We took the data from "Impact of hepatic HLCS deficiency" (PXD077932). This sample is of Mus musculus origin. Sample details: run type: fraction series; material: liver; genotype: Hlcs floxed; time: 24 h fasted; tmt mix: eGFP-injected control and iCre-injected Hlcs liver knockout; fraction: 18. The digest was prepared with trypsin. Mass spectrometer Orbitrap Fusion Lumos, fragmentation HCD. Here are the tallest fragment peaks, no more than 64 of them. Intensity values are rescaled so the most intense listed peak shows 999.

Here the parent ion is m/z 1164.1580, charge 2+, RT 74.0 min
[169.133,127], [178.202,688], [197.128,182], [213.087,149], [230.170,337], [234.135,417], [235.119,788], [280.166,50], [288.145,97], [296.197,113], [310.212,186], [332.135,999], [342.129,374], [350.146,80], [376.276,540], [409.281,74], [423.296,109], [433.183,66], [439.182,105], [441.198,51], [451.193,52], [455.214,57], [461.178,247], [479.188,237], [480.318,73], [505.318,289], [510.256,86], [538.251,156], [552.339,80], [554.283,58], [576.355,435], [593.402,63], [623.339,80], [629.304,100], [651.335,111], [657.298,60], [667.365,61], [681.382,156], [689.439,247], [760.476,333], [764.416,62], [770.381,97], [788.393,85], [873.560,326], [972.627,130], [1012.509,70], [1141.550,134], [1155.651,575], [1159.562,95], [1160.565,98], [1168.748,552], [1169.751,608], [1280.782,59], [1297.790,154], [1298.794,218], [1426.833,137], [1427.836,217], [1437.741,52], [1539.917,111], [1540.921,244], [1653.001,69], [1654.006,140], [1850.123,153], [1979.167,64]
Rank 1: HPDEPVLLEEPVVLALAEK[TMT6plex]
Confidence in the match: very high
Mods: a TMT 6/10/11-plex tag on K19
Chemical formula: C104[13C]4H176N23[15N]O32
Calculated monoisotopic mass: 2326.2987 Da
Matched intensity: 81%
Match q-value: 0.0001
From protein: Aldo-keto reductase family 1 member A1 (Akr1a1, Q9JII6)
Position in protein: 222-240
Residues the ladder does not order: H1-P2, P5-V6, P11-V12
Fragment assignments: 169.133 [int PV-CO], 197.128 [int PV], 213.087 [int PD], 230.170 [cleaved tag], 235.119 [b2], 296.197 [int PVV], 310.212 [int PVL], 332.135 [b3-H2O], 342.129 [int PDE], 350.146 [b3], 376.276 [y1], 409.281 [int PVVL], 423.296 [int PVLL], 439.182 [int PDEP], 441.198 [int DEPV], 451.193 [a4], 455.214 [int EEPV], 461.178 [b4-H2O], 479.188 [b4], 480.318 [int PVVLA], 505.318 [y2], 538.251 [int PDEPV], 552.339 [int PVLLE], 576.355 [y3], 593.402 [int PVVLAL], 651.335 [int PDEPVL], 657.298 [b6-H2O], 681.382 [int PVLLEE], 689.439 [y4], 760.476 [y5], 770.381 [b7-H2O], 788.393 [b7], 873.560 [y6], 972.627 [y7], 1012.509 [b9-H2O], 1141.550 [b10-H2O], 1155.651 [prec-NH3²⁺], 1159.562 [b10], 1160.565 [b10+i], 1168.748 [y9], 1169.751 [y9+i], 1297.790 [y10], 1298.794 [y10+i], 1426.833 [y11], 1427.836 [y11+i], 1539.917 [y12], 1653.001 [y13]